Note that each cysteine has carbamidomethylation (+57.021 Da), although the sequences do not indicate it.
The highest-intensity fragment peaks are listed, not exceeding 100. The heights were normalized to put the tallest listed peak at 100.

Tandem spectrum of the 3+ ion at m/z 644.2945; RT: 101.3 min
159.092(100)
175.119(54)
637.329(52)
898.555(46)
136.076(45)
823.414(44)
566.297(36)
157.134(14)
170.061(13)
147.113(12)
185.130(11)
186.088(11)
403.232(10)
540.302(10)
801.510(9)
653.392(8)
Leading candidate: LADMSATTDAMWAYIDR (moderate, 65%); LADM(ox)AATTDAMWAYIDR (very weak, 25%)
The fragments do not clearly separate these candidates.
Observed mass: 1929.862 Da
Assigned peaks under the best match:
y(1) +R	175.119
y(3) +ID	403.232
y(4) +Y	566.297
y(5) +A	637.329
y(6) +W	823.414
b(2) +LA	185.130
a(2)	157.134
imm Y	136.076
imm W	159.092

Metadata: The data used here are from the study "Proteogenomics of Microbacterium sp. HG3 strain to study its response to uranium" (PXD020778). This sample is of Microbacterium sp. origin. Sample details: strain: HG3. The peptides result from digestion with trypsin. MS/MS acquired on Q Exactive HF.